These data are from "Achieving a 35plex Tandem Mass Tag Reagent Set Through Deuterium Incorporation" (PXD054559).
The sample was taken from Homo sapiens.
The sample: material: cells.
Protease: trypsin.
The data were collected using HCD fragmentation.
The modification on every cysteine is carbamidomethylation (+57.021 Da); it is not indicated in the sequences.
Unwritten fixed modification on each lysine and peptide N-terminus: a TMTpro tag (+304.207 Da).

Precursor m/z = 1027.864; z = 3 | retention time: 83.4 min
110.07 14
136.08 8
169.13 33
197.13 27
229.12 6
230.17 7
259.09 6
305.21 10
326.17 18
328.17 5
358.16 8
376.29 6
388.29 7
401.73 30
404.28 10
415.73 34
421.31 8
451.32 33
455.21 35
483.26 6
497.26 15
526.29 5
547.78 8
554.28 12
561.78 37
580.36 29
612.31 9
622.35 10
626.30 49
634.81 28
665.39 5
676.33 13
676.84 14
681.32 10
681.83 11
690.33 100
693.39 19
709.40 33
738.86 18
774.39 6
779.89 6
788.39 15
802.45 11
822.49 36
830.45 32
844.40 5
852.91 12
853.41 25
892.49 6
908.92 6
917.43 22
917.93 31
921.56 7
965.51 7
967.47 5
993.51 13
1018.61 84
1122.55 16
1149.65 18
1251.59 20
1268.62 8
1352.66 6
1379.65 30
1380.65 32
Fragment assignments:
- 110.07: immonium H
- 136.08: immonium Y
- 169.13: internal-PV-CO
- 197.13: internal-PV
- 229.12: internal-VE
- 259.09: internal-EE
- 305.21: cleaved tag
- 326.17: internal-PVE
- 328.17: internal-VMP
- 358.16: internal-VEE
- 376.29: a1
- 404.28: b1
- 415.73: b4 2+
- 451.32: y1
- 455.21: internal-PVEE
- 497.26: b5 2+
- 554.28: internal-PVEEV
- 561.78: b6 2+
- 580.36: y2
- 622.35: b2
- 626.30: b7 2+
- 665.39: a3
- 681.32: b8-H2O 2+
- 681.83: b8-H2O 2+ M+1
- 690.33: b8 2+
- 693.39: b3
- 709.40: y3
- 738.86: b9 2+
- 788.39: b10 2+
- 802.45: a4
- 822.49: y4
- 830.45: b4
- 844.40: b11-NH3 2+
- 852.91: b11 2+
- 908.92: b12-NH3 2+
- 917.43: b12 2+
- 917.93: b12 2+ M+1
- 921.56: y5
- 965.51: a5
- 993.51: b5
- 1018.61: y6
- 1122.55: b6
- 1149.65: y7
- 1251.59: b7
- 1379.65: b8
- 1380.65: b8 M+1
Leading candidate: VW[+31.9898]AHYEEQPVEEVMPVLEEK
Probability correct: 0.90
Runners-up: n/a
Formula: C127[13C]14H215N27[15N]4O43S; Intensity explained: 84%; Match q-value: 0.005